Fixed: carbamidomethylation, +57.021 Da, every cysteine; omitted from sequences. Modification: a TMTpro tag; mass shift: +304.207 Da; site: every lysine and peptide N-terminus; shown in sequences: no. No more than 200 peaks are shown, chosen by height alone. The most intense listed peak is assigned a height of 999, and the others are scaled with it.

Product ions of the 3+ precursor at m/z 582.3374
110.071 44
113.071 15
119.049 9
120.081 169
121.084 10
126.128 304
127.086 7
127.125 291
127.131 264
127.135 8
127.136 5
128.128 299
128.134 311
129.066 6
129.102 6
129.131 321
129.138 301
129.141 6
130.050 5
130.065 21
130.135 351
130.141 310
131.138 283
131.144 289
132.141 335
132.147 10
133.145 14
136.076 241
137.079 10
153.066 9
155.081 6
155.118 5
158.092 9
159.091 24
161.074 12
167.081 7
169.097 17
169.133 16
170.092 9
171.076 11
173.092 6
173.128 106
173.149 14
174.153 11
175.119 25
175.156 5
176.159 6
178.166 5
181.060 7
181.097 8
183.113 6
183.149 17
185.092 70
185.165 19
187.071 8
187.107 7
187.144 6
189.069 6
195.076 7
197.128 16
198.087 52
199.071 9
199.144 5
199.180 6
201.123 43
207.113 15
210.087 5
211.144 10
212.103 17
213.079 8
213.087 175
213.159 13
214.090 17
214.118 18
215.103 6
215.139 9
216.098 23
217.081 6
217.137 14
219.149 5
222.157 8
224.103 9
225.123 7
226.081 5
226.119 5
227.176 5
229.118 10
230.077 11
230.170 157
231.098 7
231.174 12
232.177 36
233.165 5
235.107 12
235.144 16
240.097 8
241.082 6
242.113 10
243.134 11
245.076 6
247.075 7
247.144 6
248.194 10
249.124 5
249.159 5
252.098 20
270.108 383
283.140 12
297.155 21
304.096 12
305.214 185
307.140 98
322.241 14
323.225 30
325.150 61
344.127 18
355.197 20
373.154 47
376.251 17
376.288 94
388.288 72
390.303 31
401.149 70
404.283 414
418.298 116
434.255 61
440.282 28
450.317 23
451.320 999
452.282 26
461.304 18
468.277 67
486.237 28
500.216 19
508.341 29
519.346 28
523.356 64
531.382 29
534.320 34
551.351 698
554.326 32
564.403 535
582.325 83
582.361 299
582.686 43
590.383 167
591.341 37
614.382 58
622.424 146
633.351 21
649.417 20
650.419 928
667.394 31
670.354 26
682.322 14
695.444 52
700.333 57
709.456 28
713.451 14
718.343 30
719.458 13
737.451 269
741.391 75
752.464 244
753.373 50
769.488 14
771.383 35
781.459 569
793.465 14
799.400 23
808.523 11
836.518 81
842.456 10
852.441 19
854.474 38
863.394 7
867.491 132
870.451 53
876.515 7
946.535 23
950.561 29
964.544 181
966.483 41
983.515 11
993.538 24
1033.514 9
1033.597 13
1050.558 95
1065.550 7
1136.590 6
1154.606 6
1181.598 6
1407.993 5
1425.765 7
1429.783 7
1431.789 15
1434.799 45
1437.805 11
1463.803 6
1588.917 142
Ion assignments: {"120.08": "immonium F", "121.08": "immonium F+i", "126.13": "reporter ion", "127.13": "reporter ion", "127.13": "reporter ion", "127.14": "reporter ion", "127.14": "reporter ion", "128.13": "reporter ion", "128.13": "reporter ion", "129.13": "reporter ion", "129.14": "reporter ion", "129.14": "reporter ion", "130.14": "reporter ion", "130.14": "reporter ion", "131.14": "reporter ion", "131.14": "reporter ion", "132.14": "reporter ion", "132.15": "reporter ion", "133.15": "reporter ion", "161.07": "internal GM-CO", "185.09": "internal PN[+0.9840]-CO", "189.07": "internal GM", "213.09": "internal PN[+0.9840]", "214.09": "internal PN[+0.9840]+i", "219.15": "internal FV-CO", "247.14": "internal FV", "270.11": "internal PN[+0.9840]G", "304.10": "internal N[+0.9840]GM", "305.21": "intact tag", "344.13": "internal MPN[+0.9840]", "376.29": "a1", "401.15": "internal MPN[+0.9840]G", "404.28": "b1", "451.32": "y1", "523.36": "a2", "551.35": "b2", "564.40": "y2", "622.42": "a3", "650.42": "b3", "695.44": "y3", "752.46": "y4", "781.46": "b4", "867.49": "y5", "964.54": "y6", "993.54": "b6", "1050.56": "b7", "1181.60": "b8"}
Top candidate: VFVMPN[+0.9840]GMLK, probability 0.99
PTMs: deamidation on N6; Chemical formula: C68[13C]14H135N13[15N]4O19S2; Theoretical neutral mass: 1743.9913 Da; Intensity explained: 69%; Backbone bonds with an ion: 9 of 9; Source protein: Proteasome activator complex subunit 3 (Psme3, P61290); Precursor neutral mass: 1743.990 Da

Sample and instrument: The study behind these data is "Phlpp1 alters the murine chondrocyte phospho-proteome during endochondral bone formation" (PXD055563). The biological source of the sample is Mus musculus. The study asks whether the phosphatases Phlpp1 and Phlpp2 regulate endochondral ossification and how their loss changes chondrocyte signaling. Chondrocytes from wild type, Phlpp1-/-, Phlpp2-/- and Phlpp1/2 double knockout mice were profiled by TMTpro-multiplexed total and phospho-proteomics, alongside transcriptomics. Recorded for this sample: material: chondrocytes; extract: total protein (unenriched); fraction: 07. Digestion: trypsin. For these measurements the instrument was Orbitrap Fusion Lumos.